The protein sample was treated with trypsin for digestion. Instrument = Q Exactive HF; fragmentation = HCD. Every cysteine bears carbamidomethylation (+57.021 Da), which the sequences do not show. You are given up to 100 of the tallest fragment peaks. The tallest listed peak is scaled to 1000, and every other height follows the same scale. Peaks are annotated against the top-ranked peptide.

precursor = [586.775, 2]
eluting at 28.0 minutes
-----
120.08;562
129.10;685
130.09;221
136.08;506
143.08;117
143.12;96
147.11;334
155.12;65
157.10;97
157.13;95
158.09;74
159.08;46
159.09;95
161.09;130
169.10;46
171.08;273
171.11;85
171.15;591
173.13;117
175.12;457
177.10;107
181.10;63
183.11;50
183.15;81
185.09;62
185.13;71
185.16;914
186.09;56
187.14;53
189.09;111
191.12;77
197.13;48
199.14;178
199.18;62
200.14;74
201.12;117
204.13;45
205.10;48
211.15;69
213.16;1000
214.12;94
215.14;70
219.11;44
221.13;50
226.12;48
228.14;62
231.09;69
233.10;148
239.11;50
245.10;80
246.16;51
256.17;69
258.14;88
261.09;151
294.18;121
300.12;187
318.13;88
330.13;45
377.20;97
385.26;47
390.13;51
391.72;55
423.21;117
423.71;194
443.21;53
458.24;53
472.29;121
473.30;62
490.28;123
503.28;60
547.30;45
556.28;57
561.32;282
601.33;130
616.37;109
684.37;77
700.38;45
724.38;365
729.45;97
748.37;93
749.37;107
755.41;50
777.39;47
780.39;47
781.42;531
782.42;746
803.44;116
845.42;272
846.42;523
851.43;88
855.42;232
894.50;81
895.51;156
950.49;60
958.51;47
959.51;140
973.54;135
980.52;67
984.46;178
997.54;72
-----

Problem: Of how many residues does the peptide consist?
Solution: Its length is 10 residues.

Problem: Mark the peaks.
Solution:
y1	175.12
y2	246.16
y3	377.20
y4	490.28
y5	561.32
y6	724.38
y7	855.42
y8	984.46
b2	189.09
b3	318.13
y1-NH3	158.09
b2-H2O	171.08
b3-H2O	300.12
a2	161.09
imm(Y)	136.08

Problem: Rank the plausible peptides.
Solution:
* STEMYAIMAR - 99%
Likely interfering peptide: IVIPM[Oxidation]ESPIR, 2+, precursor 585.83. Ions: b2 213.16, y3 385.26, y4 472.29, y5 601.33, y6 748.37, y7 845.42, y8 958.51